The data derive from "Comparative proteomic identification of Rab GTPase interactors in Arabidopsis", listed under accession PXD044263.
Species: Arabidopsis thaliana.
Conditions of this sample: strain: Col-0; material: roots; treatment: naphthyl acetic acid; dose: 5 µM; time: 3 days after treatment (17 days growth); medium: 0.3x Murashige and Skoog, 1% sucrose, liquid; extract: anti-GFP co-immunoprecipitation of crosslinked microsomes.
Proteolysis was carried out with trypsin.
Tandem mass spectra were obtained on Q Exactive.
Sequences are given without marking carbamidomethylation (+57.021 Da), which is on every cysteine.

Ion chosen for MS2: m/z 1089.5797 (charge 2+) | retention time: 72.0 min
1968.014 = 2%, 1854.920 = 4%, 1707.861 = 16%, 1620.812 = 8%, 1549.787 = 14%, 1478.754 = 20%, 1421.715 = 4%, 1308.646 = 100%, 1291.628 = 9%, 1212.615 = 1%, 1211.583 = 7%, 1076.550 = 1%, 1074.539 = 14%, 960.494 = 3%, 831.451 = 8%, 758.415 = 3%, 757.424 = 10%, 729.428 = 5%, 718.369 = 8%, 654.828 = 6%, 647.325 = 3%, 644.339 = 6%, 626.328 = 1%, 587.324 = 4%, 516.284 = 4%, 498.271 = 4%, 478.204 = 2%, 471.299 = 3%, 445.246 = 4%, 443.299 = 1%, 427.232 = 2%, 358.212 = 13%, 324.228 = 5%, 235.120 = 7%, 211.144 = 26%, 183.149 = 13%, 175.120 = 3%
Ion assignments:
m/z 175.120: y1
m/z 183.149: a2
m/z 211.144: b2
m/z 235.120: int. PH
m/z 324.228: b3
m/z 358.212: int. PLF
m/z 443.299: a4
m/z 445.246: int. PLFS
m/z 471.299: b4
m/z 478.204: int. PHNE
m/z 516.284: int. PLFSA
m/z 647.325: y5
m/z 654.828: y11^2
m/z 718.369: y6
m/z 729.428: a8
m/z 757.424: b8
m/z 831.451: y7
m/z 960.494: y8
m/z 1074.539: y9
m/z 1211.583: y10
m/z 1291.628: y11-NH3
m/z 1308.646: y11
m/z 1421.715: y12
m/z 1478.754: y13
m/z 1549.787: y14
m/z 1620.812: y15
m/z 1707.861: y16
m/z 1854.920: y17
m/z 1968.014: y18
Ranked matches: {"IPLFSAAGLPHNEIAAQICR": 0.99}
PTMs: only the fixed ones | Molecular formula: C97H156N28O27S | Mass error: +1.5 ppm | Intensity explained: 94% | Bond coverage: 15 of 19